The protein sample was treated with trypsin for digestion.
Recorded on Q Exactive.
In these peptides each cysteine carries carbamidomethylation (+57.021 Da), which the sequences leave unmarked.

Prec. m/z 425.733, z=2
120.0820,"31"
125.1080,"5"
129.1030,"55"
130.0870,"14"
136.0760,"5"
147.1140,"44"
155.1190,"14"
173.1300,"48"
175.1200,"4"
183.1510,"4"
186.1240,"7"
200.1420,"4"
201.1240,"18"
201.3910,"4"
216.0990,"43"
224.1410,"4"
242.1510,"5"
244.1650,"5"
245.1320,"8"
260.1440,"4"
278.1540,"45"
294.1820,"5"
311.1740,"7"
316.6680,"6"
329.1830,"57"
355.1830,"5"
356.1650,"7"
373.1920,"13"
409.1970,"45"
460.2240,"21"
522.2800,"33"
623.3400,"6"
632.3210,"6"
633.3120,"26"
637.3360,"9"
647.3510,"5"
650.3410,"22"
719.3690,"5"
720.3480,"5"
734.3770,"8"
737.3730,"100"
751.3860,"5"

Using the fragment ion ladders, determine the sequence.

Precursor m/z 425.733 at 2+ works out to 849.451 Da neutral mass.

y series read C-terminus first; origin at water plus a proton (19.018):
y1 147.1140: +128.0962 = K
y2 278.1540: +131.0400 = M
y3 409.1970: +131.0430 = M
y4 522.2800: +113.0830 = L/I
y5 650.3410: +128.0610 = Q
y6 737.3730: +87.0320 = S
Delta (MH+ - last y): 113.09 = L/I

In the b series, reading runs from the N-terminus and begins at a proton (1.007):
b2 201.1240: +200.1167 = possibly L/I + S, or T + V
b3 329.1830: +128.0590 = Q

Sequence matched: LSQLMMK (theoretical mass 849.445 Da). These steps cannot tell L from I.

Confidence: almost certain
Annotated peaks: y_1-H2O 129.1030; y_1-NH3 130.0870; y_1 147.1140; a_2 173.1300; b_2 201.1240; internal SQ 216.0990; internal QL 242.1510; internal LM 245.1320; y_2-H2O 260.1440; y_2 278.1540; b_3-H2O 311.1740; b_3 329.1830; internal QLM 373.1920; y_3 409.1970; internal SQLM 460.2240; y_4 522.2800; y_5-NH3 633.3120; y_5 650.3410; y_6-H2O 719.3690; y_6-NH3 720.3480; y_6 737.3730